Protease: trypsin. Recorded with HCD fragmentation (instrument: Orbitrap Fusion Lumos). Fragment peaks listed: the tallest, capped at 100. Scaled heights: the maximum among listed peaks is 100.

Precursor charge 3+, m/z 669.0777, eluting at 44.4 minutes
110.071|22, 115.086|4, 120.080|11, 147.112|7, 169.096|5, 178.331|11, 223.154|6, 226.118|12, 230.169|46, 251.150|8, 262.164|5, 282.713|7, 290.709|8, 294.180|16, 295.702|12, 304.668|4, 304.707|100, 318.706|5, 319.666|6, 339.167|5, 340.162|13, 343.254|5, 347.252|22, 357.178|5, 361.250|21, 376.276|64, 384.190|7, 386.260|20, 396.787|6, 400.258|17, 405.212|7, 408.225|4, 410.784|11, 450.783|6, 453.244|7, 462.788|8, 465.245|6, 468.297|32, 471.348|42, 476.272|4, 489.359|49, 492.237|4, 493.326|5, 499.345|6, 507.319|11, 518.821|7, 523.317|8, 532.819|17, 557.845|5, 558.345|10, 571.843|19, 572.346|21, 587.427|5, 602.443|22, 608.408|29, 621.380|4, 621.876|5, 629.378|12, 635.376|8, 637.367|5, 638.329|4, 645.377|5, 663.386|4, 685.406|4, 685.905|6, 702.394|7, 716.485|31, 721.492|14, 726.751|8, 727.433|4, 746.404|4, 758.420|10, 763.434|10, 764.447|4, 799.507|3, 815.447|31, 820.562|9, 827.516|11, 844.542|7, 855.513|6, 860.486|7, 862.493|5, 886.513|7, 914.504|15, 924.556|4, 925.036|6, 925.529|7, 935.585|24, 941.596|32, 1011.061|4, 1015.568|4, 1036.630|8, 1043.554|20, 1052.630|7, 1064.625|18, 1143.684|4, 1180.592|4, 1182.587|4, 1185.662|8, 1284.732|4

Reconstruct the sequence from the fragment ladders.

The precursor m/z of 669.0777 at charge 3+ translates to a neutral mass of 2004.211 Da.

y series, reading in from the C-terminus, initial value water plus a proton (19.018):
y1 376.276: +357.258 = K(+229.16)
y2 489.359: +113.083 = L/I
y3 602.443: +113.084 = L/I
y4 716.485: +114.042 = N
y5 844.542: +128.057 = Q
y6 941.596: +97.054 = P
y8 1185.662: +244.066 = a gap that fits D + E (order open)
y9 1284.732: +99.070 = V
Gap between the last y ion and the whole peptide (MH+): 720.49 = an open gap

The b series is read from the N-terminus and starts from a proton (1.007):
b2 471.348: +470.341 = a gap that fits K(+229.16) + L/I (order open)
b3 608.408: +137.060 = H
b4 721.492: +113.084 = L/I
b5 820.562: +99.070 = V
b6 935.585: +115.023 = D
b7 1064.625: +129.040 = E

So far the sequence reads {470.341}HLVDEPQNLLK[TMT6plex], with masses in place of the unread parts. L is written for L/I.

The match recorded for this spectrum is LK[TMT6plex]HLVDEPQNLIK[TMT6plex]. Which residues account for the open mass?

- LK[TMT6plex]: calculated 470.342, observed 470.341
The whole peptide comes to 2004.214 Da, against 2004.211 measured.

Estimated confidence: almost certain
Fragment annotation:
ion	m/z
H immonium	110.071
int. HL-CO	223.154
int. PQ	226.118
whole tag	230.169
int. HL	251.150
b3-H2O++	295.702
b3++	304.707
int. PQN	340.162
b4++	361.250
y1	376.276
b5++	410.784
int. PQNL	453.244
y6-NH3++	462.788
int. HLVD	465.245
b6++	468.297
b2	471.348
y2	489.359
b7++	532.819
y3	602.443
b3	608.408
b9++	645.377
b10++	702.394
y4	716.485
b4	721.492
b5	820.562
y5-NH3	827.516
y5	844.542
b6	935.585
y6	941.596
a7	1036.630
y7-H2O	1052.630
b7	1064.625
y8	1185.662
y9	1284.732